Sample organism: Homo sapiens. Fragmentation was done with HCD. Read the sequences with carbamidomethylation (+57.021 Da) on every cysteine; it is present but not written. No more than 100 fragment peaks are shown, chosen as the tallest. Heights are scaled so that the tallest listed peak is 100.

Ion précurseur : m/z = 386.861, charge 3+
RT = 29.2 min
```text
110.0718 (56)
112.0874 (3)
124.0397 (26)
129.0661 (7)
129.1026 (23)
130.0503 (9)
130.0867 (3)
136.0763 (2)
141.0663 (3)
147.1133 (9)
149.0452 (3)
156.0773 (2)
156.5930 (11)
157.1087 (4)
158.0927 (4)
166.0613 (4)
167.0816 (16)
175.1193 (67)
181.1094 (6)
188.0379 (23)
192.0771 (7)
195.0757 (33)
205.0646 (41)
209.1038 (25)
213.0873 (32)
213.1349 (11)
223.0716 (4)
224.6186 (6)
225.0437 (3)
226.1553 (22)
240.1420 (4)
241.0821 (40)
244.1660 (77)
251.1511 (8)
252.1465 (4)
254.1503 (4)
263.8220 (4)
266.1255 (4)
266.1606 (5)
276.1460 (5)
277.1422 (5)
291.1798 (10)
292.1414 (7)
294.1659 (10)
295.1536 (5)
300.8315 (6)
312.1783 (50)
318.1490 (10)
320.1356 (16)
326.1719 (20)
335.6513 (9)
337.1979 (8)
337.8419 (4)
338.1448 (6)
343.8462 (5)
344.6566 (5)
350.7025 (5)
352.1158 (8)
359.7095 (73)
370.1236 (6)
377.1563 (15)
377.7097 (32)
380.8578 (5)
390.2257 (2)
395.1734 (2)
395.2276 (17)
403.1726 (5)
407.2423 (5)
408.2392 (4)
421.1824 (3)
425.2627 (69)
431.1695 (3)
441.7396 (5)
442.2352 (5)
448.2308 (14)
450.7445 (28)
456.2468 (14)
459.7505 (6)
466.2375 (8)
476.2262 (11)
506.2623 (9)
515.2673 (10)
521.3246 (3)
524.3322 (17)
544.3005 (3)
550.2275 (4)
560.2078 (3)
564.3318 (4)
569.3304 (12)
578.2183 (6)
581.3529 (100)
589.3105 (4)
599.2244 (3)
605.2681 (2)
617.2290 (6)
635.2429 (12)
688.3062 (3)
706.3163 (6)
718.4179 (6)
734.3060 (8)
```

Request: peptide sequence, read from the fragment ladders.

The neutral mass calculated from the precursor m/z 386.861 and charge 3+ is 1157.561 Da.

y-ion ladder, read starting at the C-terminus, from H2O plus a proton (19.018):
y1 175.1193: +156.1015 = R
y2 312.1783: +137.0590 = H
y3 425.2627: +113.0844 = L/I
y4 524.3322: +99.0695 = V
y5 581.3529: +57.0207 = G
y6 718.4179: +137.0650 = H
From the final y ion to the whole peptide (MH+): 440.15 = a gap, not read here

b fragments, read from the N-terminus, starting with one proton (1.007):
b 241.0821: +240.0748 = a gap, not read here
b 370.1236: +129.0415 = E
b 578.2183: +208.0947 = tentatively A + H, order unknown
b 635.2429: +57.0246 = G
b 734.3060: +99.0631 = V
Going from the last b ion to the whole peptide (MH+ minus water): 406.25 = a gap, not read here

Across the two ladders, b 370.1236 to the complement of y 718.4179: 71.03 = A

Sequence with mass gaps: <gap 240.0748>EAHGVLHR. Each L may be isoleucine.

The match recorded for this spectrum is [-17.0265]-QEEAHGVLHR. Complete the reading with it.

240.0748: [-17.0265]-QE, 240.075 by calculation
The peptide's calculated mass is 1157.558 Da.

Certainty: 0.99
Fragment ions:
175.12 → y1
312.18 → y2
156.59 → y2^2
425.26 → y3
213.13 → y3^2
524.33 → y4
581.35 → y5
291.18 → y5^2
718.42 → y6
359.71 → y6^2
395.23 → y7^2
263.82 → y7^3
459.75 → y8^2
241.08 → b2
370.12 → b3
578.22 → b5
635.24 → b6
734.31 → b7
157.11 → y1-H2O
158.09 → y1-NH3
294.17 → y2-H2O
295.15 → y2-NH3
408.24 → y3-NH3
564.33 → y5-NH3
450.74 → y8-H2O^2
515.27 → y9-H2O^2
223.07 → b2-H2O
352.12 → b3-H2O
560.21 → b5-H2O
617.23 → b6-H2O
213.09 → a2
550.23 → a5
706.32 → a7
380.86 → prec-H2O^3
181.11 → internal AH-CO
209.10 → internal AH
251.15 → internal LH
266.13 → internal AHG
320.14 → internal EAH-H2O
338.14 → internal EAH
407.24 → internal HGVL
110.07 → H immonium
112.09 → R-NH3 immonium